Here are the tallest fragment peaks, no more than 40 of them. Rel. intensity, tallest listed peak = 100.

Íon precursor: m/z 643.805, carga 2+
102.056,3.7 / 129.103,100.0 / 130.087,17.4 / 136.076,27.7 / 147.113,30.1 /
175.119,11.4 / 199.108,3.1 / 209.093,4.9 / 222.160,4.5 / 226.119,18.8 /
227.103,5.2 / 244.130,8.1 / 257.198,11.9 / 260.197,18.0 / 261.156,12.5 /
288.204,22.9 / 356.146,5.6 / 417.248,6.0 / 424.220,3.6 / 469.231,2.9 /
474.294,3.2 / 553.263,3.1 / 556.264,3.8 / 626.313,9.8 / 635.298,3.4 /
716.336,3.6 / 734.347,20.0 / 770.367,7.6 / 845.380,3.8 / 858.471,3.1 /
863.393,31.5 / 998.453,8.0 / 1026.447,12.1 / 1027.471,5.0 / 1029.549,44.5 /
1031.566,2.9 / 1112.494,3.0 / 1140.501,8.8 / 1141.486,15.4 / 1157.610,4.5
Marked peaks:
102.056,a1
129.103,y1-H2O
130.087,y1-NH3
136.076,imm(Y)
147.113,y1
244.130,y2-NH3
261.156,y2
424.220,y3
553.263,y4
635.298,precursor-NH3++
716.336,b6-H2O
734.347,b6
845.380,b7-H2O
863.393,b7
998.453,a8
1026.447,b8
1140.501,b9
Candidate peptides:
1) EGIRYDEYNK, highly likely, 90%
Matched intensity: 58% | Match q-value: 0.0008 | Source protein: TPR repeat-containing protein YpiA (ypiA, P54389) | Position in protein: 263-272 | Precursor neutral mass: 1285.595 Da | Residues the ladder does not order: E1-D6

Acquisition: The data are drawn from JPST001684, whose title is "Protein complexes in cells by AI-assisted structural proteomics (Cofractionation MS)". Source species: Bacillus subtilis subsp. subtilis str. 168. The sample: strain: 168. Protease: trypsin. Instrument for these spectra: Q Exactive.